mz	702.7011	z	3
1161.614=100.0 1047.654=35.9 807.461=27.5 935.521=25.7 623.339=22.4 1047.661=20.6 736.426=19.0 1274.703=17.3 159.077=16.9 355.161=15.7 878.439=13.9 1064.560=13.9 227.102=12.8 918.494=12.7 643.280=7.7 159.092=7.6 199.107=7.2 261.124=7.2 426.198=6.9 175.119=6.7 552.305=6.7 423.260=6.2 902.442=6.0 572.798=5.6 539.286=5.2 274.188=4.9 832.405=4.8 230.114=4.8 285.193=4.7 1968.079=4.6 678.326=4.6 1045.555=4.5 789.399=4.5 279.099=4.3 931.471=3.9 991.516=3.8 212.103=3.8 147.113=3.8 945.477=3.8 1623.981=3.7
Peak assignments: none
Best hit: no confident match
Measured neutral mass: 2105.081 Da

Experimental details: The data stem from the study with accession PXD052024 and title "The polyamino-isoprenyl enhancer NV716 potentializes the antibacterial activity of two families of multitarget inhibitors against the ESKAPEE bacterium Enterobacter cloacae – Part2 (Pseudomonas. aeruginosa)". Sample from Pseudomonas aeruginosa BWHPSA046. The sample: strain: PAO1; material: total cell lysate; extract: streptavidin enrichment of desthiobiotin-clicked proteins. The digesting enzyme was trypsin. Data acquired on Q Exactive Plus. The software merged each recognised isotope cluster into one peak at charge 1.